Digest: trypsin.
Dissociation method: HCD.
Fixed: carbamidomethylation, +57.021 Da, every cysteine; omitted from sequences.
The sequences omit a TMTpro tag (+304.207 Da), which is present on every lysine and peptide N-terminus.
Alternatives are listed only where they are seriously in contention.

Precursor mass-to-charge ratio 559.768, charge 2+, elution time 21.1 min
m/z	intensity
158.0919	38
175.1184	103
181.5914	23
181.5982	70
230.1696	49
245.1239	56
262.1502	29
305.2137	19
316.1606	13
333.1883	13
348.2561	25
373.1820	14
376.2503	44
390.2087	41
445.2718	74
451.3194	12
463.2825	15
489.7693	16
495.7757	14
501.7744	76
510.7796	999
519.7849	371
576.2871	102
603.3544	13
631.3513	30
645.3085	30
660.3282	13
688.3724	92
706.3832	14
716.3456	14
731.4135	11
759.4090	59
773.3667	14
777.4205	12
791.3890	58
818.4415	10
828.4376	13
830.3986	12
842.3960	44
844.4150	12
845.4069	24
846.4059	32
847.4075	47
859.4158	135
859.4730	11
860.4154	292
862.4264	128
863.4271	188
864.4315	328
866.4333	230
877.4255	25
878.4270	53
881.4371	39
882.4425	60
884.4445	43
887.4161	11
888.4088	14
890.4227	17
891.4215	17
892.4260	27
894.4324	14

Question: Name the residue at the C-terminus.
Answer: Residue: arginine (R).

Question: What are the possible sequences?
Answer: AS[Phospho]WGASR
How sure: confident

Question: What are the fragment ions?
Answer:
m/z 175.12: y1+
m/z 262.15: y2+
m/z 333.19: y3+
m/z 390.21: y4+
m/z 576.29: y5+
m/z 376.25: b1+
m/z 158.09: y1-NH3+
m/z 245.12: y2-NH3+
m/z 316.16: y3-NH3+
m/z 373.18: y4-NH3+
m/z 645.31: y6-H3PO4+
m/z 445.27: b2-H3PO4+
m/z 631.35: b3-H3PO4+
m/z 688.37: b4-H3PO4+
m/z 759.41: b5-H3PO4+
m/z 348.26: a1+
m/z 510.78: precursor-H3PO4++
m/z 305.21: intact tag

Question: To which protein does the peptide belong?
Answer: Cdc42 effector protein 1 (Cdc42ep1, Q91W92), residues 331 to 337.

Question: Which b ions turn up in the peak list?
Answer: b1.

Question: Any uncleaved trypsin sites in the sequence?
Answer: Missed cleavages: none.

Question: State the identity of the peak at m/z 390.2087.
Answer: The ion y4+ accounts for m/z 390.2087: the last 4 residues (GASR), charge 1+.